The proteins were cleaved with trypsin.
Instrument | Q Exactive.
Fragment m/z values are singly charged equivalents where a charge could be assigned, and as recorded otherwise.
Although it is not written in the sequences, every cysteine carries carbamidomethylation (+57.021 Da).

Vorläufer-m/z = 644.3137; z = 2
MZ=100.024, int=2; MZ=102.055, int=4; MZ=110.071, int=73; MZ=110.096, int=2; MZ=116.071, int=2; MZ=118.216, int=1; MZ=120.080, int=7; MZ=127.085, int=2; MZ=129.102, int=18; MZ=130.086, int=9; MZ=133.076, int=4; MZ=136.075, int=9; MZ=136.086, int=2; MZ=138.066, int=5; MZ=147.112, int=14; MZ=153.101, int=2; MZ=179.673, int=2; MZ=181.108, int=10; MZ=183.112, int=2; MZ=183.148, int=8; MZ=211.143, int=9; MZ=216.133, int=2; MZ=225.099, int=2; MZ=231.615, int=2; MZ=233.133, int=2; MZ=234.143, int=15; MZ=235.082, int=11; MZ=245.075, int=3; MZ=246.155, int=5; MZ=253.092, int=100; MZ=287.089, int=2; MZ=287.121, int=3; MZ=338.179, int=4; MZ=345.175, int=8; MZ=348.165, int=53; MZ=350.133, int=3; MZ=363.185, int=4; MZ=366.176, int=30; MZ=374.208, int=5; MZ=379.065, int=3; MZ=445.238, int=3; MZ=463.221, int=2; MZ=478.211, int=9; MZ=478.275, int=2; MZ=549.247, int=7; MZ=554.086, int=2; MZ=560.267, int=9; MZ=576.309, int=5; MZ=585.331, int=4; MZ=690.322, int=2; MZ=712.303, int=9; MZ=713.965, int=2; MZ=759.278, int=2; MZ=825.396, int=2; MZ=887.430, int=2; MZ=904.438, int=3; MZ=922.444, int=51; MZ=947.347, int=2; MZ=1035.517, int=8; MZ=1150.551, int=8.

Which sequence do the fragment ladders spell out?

The uncharged mass of the precursor at m/z 644.3137 (2+) is 1286.613 Da.

Reading the y ions from the C-terminus, with water plus a proton (19.018) as the start:
y1 147.112: +128.094 = K
y2 234.143: +87.031 = S
y3 363.185: +129.042 = E
y4 478.211: +115.026 = D
y5 549.247: +71.036 = A
y6 712.303: +163.056 = Y
y7 825.396: +113.093 = L/I
y8 922.444: +97.048 = P
y9 1035.517: +113.073 = L/I
y10 1150.551: +115.034 = D
The whole peptide (MH+) lies 137.07 above the last y ion, matching H

b series, read from the N-terminus, starting from a proton (1.007):
b2 253.092: +252.085 = a gap consistent with D + H
b3 366.176: +113.084 = L/I
b4 463.221: +97.045 = P
b5 576.309: +113.088 = L/I

For the matched peptide, HDIPLYADESK, the calculated mass is 1286.614 Da. The mass differences alone cannot distinguish L from I.

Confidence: 99%
Assigned peaks: {"immonium E": 102.055, "immonium H": 110.071, "y(1)-H2O": 129.102, "y(1)-NH3": 130.086, "immonium Y": 136.075, "y(1)": 147.112, "int. IP-CO": 183.148, "int. IP": 211.143, "y(2)-H2O": 216.133, "a(2)": 225.099, "y(2)": 234.143, "b(2)-H2O": 235.082, "int. DE": 245.075, "b(2)": 253.092, "a(3)": 338.179, "y(3)-H2O": 345.175, "b(3)-H2O": 348.165, "int. YAD": 350.133, "y(3)": 363.185, "b(3)": 366.176, "int. PLYA": 445.238, "b(4)": 463.221, "y(4)": 478.211, "y(5)": 549.247, "int. PLYAD": 560.267, "b(5)": 576.309, "y(6)": 712.303, "y(7)": 825.396, "y(8)-H2O": 904.438, "y(8)": 922.444, "y(9)": 1035.517, "y(10)": 1150.551}